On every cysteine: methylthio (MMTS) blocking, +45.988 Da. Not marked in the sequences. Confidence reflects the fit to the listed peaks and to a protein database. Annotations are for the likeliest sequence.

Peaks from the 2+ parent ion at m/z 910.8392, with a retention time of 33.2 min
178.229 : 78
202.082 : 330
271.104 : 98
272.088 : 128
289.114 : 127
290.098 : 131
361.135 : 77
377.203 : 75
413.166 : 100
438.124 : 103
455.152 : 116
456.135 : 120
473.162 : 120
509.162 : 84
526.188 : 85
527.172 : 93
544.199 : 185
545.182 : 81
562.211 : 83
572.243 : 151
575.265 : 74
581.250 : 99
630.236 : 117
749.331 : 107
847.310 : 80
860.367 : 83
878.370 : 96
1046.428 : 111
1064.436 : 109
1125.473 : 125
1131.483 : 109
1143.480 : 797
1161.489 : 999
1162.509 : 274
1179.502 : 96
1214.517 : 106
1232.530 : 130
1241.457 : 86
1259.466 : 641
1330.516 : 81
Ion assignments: {"b2": 202.082, "b3-H2O": 271.104, "b3-NH3": 272.088, "b3": 289.114, "SSD internal": 290.098, "SSDA internal": 361.135, "y3": 377.203, "PGEE internal": 413.166, "b5-H2O": 473.162, "b6-H2O": 544.199, "b6-NH3": 545.182, "b6": 562.211, "y5-H3PO4": 575.265, "y11-H3PO4^2+": 581.250, "y11^2+": 630.236, "y7-H3PO4": 749.331, "y7": 847.310, "y8-H3PO4": 878.370, "y10-H3PO4": 1064.436, "y11-H3PO4": 1161.489, "y12-H3PO4": 1232.530, "y11-H2O": 1241.457, "y11": 1259.466, "y12": 1330.516}
Top hit: SNSSDAPGEESSS[Phospho]ETEK
Conf.: likely
Alternative assignments: SNSSDAPGEES[Phospho]SSETEK (unlikely); SNSSDAPGEESS[Phospho]SETEK (unlikely)
Protein match: Nucleolar RNA helicase 2 (Ddx21, Q9JIK5)

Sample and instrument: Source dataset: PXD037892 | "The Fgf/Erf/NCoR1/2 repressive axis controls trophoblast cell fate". Derived from Mus musculus. The sample: strain: TSGFP trophoblast stem cell line; material: trophoblast stem cells; genotype: Tbl1x-3xFlag overexpression; treatment: PD0325901; dose: 3 µM; extract: anti-FLAG co-immunoprecipitation of nuclear extract, on-bead digest; method: Orbitrap Fusion Lumos. Digestion enzyme: trypsin. Precursors were fragmented using HCD.